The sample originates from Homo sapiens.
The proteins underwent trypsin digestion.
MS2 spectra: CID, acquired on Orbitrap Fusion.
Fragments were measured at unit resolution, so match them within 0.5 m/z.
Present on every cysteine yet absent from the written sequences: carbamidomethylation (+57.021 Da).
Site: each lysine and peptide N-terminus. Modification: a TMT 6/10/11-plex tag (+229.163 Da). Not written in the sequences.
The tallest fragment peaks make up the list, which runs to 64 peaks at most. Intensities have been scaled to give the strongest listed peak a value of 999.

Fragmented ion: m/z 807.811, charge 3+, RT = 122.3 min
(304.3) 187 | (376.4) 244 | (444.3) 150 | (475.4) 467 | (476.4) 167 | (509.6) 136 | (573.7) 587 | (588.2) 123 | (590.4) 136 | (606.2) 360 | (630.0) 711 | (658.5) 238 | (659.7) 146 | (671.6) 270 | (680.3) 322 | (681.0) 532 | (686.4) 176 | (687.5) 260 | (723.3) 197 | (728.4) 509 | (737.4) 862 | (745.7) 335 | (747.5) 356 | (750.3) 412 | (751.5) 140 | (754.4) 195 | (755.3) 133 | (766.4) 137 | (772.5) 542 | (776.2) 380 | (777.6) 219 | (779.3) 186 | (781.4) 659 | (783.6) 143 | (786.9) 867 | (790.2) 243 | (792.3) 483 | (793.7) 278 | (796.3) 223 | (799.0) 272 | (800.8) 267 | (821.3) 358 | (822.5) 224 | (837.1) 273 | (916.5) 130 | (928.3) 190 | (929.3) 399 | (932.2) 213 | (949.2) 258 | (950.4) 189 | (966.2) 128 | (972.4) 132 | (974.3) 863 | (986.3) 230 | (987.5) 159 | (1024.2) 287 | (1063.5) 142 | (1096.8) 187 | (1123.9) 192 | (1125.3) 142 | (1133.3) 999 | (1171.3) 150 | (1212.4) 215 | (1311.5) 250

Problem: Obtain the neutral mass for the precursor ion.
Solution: Taking the proton mass 1.00728 off the m/z and then multiplying by 3 gives 2420.411 Da.

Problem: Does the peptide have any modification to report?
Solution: No, none.

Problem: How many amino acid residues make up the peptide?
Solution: 15 amino acid residues.

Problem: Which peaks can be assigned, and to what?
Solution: y(1) +K 376.4, y(2) +V 475.4, y(3) +D 590.4, y(4) +C 750.3, y(5) +A 821.3, y(6) +Q 949.2, b(5)++ 509.6, b(7)++ +QL 630.0, b(8)++ +T 680.3, b(9)++ +L 737.4, b(10)++ +Q 800.8, b(12)++ +AC 916.5, b(13)++ +D 974.3, y(12)-H2O++ 799.0, y(2) M+1 476.4, y(4) M+1 751.5, y(5) M+1 822.5, y(6) M+1 950.4

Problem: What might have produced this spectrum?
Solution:
1) YGKPLQLTLQACDVK (99%)

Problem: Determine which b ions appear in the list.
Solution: b5, b7, b8, b9, b10, b12 and b13.

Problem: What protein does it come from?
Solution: Zinc finger ZZ-type and EF-hand domain-containing protein 1 (ZZEF1, O43149), residues 524 to 538.